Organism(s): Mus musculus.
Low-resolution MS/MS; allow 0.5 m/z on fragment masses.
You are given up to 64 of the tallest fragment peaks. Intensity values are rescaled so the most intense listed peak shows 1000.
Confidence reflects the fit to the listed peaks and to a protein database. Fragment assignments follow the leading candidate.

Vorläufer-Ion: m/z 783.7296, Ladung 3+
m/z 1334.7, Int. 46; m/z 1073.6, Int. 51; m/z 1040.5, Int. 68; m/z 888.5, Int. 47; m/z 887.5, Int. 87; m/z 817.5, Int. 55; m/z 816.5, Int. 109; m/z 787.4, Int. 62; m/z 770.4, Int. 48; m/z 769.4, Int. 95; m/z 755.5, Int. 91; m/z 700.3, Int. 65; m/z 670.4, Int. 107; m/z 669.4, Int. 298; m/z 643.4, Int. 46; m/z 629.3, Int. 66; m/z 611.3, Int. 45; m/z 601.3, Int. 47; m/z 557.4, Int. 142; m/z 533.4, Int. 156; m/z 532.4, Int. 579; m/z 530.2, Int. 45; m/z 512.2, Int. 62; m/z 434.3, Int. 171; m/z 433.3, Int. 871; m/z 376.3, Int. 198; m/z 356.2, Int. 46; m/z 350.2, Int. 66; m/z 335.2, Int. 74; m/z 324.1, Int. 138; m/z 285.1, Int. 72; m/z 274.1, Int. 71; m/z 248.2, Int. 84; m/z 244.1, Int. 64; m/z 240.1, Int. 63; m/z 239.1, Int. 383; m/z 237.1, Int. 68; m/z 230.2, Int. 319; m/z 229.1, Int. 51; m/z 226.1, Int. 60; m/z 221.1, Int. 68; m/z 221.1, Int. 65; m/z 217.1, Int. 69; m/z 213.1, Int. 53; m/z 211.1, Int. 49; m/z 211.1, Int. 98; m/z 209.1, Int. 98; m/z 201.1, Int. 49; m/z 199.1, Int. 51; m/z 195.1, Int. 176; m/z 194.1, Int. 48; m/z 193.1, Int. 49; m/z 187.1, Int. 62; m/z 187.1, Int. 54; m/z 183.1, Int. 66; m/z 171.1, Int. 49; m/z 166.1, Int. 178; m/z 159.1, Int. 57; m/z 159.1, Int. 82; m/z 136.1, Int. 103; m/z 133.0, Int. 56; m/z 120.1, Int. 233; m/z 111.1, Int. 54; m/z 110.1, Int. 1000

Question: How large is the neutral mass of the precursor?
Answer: 2348.167 Da [(m/z − 1.00728) × 3].

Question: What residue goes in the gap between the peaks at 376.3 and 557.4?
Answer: The residue matching the gap of 181.1 is threonine (T) with phosphorylation, residue mass 181.0.

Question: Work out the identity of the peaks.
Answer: y1 376.3, y2 557.4, y3 670.4, b5 669.4, b6 816.5, b7 887.5, immonium F 120.1, b7 isotope 888.5

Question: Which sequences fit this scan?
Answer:
1) (+229.16)-VEPGGFALNDRM(+15.99)M(+15.99)LT(+79.97)K(+229.16) - confident, 99%

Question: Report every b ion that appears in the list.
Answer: b5, b6 and b7.

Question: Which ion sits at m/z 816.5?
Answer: m/z 816.5 is due to b6, that is, the first 6 residues (VEPGGF), charge 1+.

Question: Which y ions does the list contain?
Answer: y1, y2 and y3.